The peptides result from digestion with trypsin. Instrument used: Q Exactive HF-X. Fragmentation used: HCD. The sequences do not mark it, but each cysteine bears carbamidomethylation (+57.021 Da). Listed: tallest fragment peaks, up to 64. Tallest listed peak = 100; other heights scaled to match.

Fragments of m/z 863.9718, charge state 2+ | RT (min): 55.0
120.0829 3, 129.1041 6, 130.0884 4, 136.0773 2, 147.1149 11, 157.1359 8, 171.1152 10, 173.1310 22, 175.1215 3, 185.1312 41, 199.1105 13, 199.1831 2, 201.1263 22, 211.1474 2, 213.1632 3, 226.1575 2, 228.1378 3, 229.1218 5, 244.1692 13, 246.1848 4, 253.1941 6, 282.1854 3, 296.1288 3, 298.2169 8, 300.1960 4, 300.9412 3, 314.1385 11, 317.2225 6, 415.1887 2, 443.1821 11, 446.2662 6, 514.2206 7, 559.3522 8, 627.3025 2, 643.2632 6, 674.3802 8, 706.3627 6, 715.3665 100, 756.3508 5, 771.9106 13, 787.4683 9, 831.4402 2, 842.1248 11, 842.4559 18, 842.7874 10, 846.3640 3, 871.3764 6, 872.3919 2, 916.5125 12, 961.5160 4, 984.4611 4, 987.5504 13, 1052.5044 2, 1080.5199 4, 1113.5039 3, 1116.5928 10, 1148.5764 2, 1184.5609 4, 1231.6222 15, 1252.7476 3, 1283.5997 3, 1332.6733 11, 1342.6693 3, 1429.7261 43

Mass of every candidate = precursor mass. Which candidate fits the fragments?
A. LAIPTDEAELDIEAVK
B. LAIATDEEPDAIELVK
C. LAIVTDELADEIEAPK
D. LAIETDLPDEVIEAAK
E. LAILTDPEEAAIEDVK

Answer A: LAIPTDEAELDIEAVK.

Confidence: 99%
Assignments:
| m/z | ion |
|---|---|
| 129.1041 | y1-H2O |
| 130.0884 | y1-NH3 |
| 147.1149 | y1 |
| 157.1359 | a2 |
| 171.1152 | internal AV |
| 185.1312 | b2 |
| 199.1105 | internal PT |
| 201.1263 | internal LD-CO |
| 211.1474 | internal IP |
| 229.1218 | internal LD |
| 246.1848 | y2 |
| 282.1854 | internal AIP |
| 296.1288 | internal PTD-H2O |
| 298.2169 | b3 |
| 300.1960 | y3-NH3 |
| 314.1385 | internal PTD |
| 317.2225 | y3 |
| 443.1821 | internal PTDE |
| 446.2662 | y4 |
| 514.2206 | internal PTDEA |
| 559.3522 | y5 |
| 643.2632 | internal PTDEAE |
| 674.3802 | y6 |
| 706.3627 | y13-H2O 2+ |
| 715.3665 | y13 2+ |
| 771.9106 | y14 2+ |
| 787.4683 | y7 |
| 916.5125 | y8 |
| 987.5504 | y9 |
| 1116.5928 | y10 |
| 1231.6222 | y11 |
| 1332.6733 | y12 |
| 1429.7261 | y13 |